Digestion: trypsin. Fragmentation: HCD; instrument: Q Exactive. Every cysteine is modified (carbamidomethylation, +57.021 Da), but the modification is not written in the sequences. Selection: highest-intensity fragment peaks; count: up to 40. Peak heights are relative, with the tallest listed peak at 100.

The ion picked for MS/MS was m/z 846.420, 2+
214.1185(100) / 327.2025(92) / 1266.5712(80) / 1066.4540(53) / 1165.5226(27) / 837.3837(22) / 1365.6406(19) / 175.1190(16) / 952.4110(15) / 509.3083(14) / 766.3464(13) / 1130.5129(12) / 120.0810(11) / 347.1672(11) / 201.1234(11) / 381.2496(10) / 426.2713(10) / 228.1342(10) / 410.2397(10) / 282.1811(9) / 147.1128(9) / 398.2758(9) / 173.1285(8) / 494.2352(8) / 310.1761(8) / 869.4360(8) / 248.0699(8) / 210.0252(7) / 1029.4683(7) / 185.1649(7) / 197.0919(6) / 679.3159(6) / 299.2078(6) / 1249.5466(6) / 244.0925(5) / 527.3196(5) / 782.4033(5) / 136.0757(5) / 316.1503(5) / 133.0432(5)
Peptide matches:
1) VNLVTVNDASNAFGDR, confident, 99%
Backbone bonds with an ion: 12 of 15; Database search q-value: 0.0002
Interpreted peaks:
ion	m/z
y1 +R	175.1190
y3 +GD	347.1672
y4 +F	494.2352
y6 +NA	679.3159
y7 +S	766.3464
y8 +A	837.3837
y9 +D	952.4110
y10 +N	1066.4540
y11 +V	1165.5226
y12 +T	1266.5712
y13 +V	1365.6406
b2 +VN	214.1185
b3 +L	327.2025
b4 +V	426.2713
b5 +T	527.3196
y12-NH3	1249.5466
b2-NH3	197.0919
b3-NH3	310.1761
b5-H2O	509.3083
a3	299.2078
a4	398.2758
VT-CO internal	173.1285
VT internal	201.1234
NL internal	228.1342
F immonium	120.0810